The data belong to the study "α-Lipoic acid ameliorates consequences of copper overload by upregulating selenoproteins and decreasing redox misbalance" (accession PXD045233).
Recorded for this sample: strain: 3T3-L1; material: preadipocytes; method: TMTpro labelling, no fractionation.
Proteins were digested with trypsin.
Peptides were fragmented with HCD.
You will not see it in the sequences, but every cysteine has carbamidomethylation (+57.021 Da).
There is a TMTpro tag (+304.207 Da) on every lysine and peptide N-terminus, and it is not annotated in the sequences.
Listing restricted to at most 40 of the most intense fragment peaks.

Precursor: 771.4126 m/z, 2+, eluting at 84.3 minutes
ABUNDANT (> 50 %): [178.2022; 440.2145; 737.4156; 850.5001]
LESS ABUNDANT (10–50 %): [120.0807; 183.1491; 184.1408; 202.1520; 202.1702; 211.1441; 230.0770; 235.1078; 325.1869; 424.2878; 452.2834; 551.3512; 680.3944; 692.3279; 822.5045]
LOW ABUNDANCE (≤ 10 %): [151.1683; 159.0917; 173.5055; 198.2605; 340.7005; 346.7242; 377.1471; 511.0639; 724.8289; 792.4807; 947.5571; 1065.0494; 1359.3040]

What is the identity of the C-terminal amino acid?
Serine [S].

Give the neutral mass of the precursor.
1540.811 Da. Working: subtract the proton mass 1.00728 from the m/z, then multiply by 2.

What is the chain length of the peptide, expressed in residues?
Residues: 11.

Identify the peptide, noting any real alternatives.
FVEGLPINDFS, probability 99%

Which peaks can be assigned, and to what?
y6 (692.3279) | b1 (452.2834) | b2 (551.3512) | b3 (680.3944) | b4 (737.4156) | b5 (850.5001) | b6 (947.5571) | y2-H2O (235.1078) | a1 (424.2878) | a5 (822.5045) | internal LP-CO (183.1491) | internal LP (211.1441) | internal ND (230.0770) | internal PIN (325.1869) | internal NDF (377.1471) | internal PIND (440.2145) | imm(F) (120.0807)

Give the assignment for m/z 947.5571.
The ion b6 accounts for m/z 947.5571: the first 6 residues (FVEGLP), charge 1+.

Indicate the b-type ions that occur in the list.
b1, b2, b3, b4, b5 and b6.

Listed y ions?
y6.

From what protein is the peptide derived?
Malate dehydrogenase, cytoplasmic (Mdh1, P14152), residues 299 to 309.